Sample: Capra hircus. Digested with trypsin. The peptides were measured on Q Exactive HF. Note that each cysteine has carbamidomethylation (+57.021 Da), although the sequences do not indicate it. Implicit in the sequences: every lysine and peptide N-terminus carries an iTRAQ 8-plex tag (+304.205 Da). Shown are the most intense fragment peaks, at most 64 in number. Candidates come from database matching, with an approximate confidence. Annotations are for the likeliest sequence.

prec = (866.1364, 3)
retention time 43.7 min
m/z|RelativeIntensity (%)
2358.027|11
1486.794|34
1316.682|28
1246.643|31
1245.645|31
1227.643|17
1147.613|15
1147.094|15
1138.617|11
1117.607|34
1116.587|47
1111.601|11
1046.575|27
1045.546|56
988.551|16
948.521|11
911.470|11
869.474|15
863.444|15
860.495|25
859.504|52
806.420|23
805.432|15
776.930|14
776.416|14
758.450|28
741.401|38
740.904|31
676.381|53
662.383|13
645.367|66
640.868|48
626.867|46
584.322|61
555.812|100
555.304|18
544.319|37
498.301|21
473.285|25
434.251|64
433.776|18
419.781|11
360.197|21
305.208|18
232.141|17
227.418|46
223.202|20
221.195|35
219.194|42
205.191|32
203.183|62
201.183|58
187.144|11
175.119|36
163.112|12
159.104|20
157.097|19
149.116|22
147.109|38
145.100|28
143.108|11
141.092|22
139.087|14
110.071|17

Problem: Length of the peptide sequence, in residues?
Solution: It has 19 residues.

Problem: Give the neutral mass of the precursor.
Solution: The value is 2595.387 Da, the product of (m/z − 1.00728) and 3.

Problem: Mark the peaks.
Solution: 175.119 = y1; 232.141 = y2; 360.197 = y3; 433.776 = b2^2+; 434.251 = b1; 473.285 = y4; 498.301 = b3^2+; 544.319 = y5; 555.812 = b4^2+; 584.322 = b5^2+; 640.868 = b6^2+; 645.367 = y6; 676.381 = b7^2+; 740.904 = b8^2+; 741.401 = b8^2+ 13C; 758.450 = y7; 776.416 = b9^2+; 859.504 = y8; 869.474 = b11^2+; 911.470 = b12-NH3^2+; 988.551 = y9; 1045.546 = y10; 1116.587 = y11; 1227.643 = y12-H2O; 1245.645 = y12; 1246.643 = y12 13C; 1316.682 = y13; 1486.794 = y15

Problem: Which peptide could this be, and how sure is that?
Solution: EKEDGLAEAGETITALQGR
Confidence: 99%

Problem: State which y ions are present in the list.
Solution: y1, y2, y3, y4, y5, y6, y7, y8, y9, y10, y11, y12, y13 and y15.

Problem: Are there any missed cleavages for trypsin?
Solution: 1, located after K2.